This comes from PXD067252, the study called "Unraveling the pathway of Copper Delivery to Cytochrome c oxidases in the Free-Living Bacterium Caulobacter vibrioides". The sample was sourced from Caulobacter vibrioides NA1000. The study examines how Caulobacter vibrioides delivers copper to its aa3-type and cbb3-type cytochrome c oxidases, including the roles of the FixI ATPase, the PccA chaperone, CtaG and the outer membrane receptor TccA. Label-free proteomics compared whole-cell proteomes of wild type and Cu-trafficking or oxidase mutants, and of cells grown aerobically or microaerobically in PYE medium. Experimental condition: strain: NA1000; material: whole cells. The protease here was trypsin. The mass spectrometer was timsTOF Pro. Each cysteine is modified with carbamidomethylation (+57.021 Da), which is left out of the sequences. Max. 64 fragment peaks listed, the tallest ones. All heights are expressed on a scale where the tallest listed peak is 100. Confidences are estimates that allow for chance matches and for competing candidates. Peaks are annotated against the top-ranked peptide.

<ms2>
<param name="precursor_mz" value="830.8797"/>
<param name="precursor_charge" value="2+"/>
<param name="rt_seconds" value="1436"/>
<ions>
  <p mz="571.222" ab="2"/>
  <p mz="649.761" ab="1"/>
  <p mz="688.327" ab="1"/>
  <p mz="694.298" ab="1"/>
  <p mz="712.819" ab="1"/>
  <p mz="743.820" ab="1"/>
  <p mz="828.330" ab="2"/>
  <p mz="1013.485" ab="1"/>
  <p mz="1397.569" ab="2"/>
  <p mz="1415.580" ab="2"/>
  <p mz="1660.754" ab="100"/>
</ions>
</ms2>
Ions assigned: y11 1013.485 | y15++ 688.327 | b18 1415.580 | b18-H2O 1397.569 | parent 1660.754
First choice: GGGGGGFSAGTGESGTGVVK plus a sodium ion in place of a proton (+21.982 Da), site not determined
Assignment confidence: tentative, 40%
Close rivals: another sequence or form [tentative, 60%]
Neutral mass: 1659.745 Da